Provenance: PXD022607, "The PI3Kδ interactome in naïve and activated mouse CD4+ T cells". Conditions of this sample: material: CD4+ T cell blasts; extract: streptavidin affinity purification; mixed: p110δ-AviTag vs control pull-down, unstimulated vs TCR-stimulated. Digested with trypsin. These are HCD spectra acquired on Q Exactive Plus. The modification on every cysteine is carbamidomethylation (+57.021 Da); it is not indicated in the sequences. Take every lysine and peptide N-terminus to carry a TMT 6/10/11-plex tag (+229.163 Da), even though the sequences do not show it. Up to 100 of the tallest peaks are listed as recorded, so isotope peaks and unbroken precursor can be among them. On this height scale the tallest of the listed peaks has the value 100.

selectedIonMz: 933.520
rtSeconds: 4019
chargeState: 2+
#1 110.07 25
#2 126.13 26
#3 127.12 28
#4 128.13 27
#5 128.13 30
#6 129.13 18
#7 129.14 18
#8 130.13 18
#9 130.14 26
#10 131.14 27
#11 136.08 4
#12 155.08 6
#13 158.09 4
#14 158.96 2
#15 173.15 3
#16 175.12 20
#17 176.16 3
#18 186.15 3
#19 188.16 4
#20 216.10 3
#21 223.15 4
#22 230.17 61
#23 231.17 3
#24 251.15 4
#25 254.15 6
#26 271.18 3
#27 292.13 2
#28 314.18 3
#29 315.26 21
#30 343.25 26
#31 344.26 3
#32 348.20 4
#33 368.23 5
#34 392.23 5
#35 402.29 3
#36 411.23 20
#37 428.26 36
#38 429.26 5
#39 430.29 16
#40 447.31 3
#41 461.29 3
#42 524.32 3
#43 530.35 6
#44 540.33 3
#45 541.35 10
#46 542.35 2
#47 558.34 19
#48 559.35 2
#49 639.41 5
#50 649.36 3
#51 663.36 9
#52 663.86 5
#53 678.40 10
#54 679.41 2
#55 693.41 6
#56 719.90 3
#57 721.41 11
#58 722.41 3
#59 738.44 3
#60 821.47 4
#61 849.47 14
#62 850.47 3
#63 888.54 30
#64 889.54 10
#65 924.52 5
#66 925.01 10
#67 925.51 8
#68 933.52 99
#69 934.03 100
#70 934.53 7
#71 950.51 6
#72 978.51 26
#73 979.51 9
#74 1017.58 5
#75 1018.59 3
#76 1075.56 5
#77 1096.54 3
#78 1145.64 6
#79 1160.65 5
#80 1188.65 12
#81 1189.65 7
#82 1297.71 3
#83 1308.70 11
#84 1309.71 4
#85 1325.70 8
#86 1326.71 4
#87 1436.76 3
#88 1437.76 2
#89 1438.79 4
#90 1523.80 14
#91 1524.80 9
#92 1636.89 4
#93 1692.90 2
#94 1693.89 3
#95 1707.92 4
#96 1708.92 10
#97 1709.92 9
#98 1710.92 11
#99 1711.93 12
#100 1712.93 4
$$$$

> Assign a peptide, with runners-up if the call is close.
LSQYQEPIHLPGVR (prob. 99%)

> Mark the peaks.
110.07 = H immonium, 126.13 = reporter, 127.12 = reporter, 128.13 = reporter, 128.13 = reporter, 129.13 = reporter, 129.14 = reporter, 130.13 = reporter, 130.14 = reporter, 131.14 = reporter, 136.08 = Y immonium, 155.08 = internal-PG, 158.09 = y1-17, 175.12 = y1, 216.10 = internal-SQ, 223.15 = internal-IH-28, 230.17 = tag ion, 231.17 = tag ion+i, 251.15 = internal-IH, 254.15 = internal-PGV, 292.13 = internal-QY, 314.18 = y3-17, 315.26 = a1, 343.25 = b1, 344.26 = b1+i, 348.20 = internal-PIH, 402.29 = a2, 411.23 = y4-17, 428.26 = y4, 429.26 = y4+i, 430.29 = b2, 461.29 = internal-PIHL, 524.32 = y5-17, 530.35 = a3, 540.33 = b3-18, 541.35 = y5, 542.35 = y5+i, 558.34 = b3, 559.35 = b3+i, 663.36 = b9^2, 663.86 = b9^2+i, 678.40 = y6, 679.41 = y6+i, 693.41 = a4, 719.90 = b10^2, 721.41 = b4, 722.41 = b4+i, 821.47 = a5, 849.47 = b5, 850.47 = b5+i, 888.54 = y8, 889.54 = y8+i, 924.52 = precursor-18^2, 925.01 = precursor-17^2, 925.51 = precursor-17^2+i, 933.52 = precursor^2, 934.03 = precursor^2+i, 934.53 = precursor^2+2i, 950.51 = a6, 978.51 = b6, 979.51 = b6+i, 1017.58 = y9, 1018.59 = y9+i, 1075.56 = b7, 1145.64 = y10, 1160.65 = a8, 1188.65 = b8, 1189.65 = b8+i, 1297.71 = a9, 1308.70 = y11, 1309.71 = y11+i, 1325.70 = b9, 1326.71 = b9+i, 1436.76 = y12, 1437.76 = y12+i, 1438.79 = b10, 1523.80 = y13, 1524.80 = y13+i

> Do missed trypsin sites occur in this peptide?
No site was missed.

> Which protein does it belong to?
Propionyl-CoA carboxylase alpha chain, mitochondrial (Pcca, Q91ZA3), residues 413 to 426.

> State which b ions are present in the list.
b1, b2, b3, b4, b5, b6, b7, b8, b9 and b10.

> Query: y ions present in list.
y1, y4, y5, y6, y8, y9, y10, y11, y12 and y13.